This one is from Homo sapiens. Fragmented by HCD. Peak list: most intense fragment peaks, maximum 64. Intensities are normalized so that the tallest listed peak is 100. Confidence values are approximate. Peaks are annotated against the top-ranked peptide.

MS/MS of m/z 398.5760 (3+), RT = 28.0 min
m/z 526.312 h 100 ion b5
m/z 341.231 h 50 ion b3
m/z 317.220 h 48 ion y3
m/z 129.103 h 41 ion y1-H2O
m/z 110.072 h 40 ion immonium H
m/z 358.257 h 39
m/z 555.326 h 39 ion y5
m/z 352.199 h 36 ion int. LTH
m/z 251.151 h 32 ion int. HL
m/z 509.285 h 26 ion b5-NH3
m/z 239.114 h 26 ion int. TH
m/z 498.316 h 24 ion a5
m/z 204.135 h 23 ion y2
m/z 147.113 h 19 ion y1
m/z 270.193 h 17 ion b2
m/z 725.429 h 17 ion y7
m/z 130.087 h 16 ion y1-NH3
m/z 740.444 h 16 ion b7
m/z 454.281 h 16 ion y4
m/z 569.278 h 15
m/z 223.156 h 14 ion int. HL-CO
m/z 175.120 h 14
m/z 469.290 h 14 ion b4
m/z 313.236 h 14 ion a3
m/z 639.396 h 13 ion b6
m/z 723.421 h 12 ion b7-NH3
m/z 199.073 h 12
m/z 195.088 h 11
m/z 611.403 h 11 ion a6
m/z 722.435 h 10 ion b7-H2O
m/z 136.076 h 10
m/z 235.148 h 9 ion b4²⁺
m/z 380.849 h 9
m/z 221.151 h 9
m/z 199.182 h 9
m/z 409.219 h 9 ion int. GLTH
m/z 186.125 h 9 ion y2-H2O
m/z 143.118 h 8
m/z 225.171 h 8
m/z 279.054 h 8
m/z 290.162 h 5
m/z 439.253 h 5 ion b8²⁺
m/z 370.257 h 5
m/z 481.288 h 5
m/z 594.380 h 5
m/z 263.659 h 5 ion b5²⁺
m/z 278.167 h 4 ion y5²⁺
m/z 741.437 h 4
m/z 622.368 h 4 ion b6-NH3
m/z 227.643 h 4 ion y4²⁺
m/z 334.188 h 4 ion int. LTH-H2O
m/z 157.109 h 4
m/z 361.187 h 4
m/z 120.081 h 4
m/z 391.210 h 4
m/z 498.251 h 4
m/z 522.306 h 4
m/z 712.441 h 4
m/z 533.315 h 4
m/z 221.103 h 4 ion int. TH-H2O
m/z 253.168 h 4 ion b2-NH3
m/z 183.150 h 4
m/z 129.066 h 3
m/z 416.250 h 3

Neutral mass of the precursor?
1192.706 Da, obtained as 3 × (m/z − 1.00728).

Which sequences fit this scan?
1. RLAQGLTHLGK	0.99

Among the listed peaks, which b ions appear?
b2, b3, b4, b5, b6, b7 and b8.

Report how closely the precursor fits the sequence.
That is an error of +1.8 ppm, since the calculated m/z is 398.5753.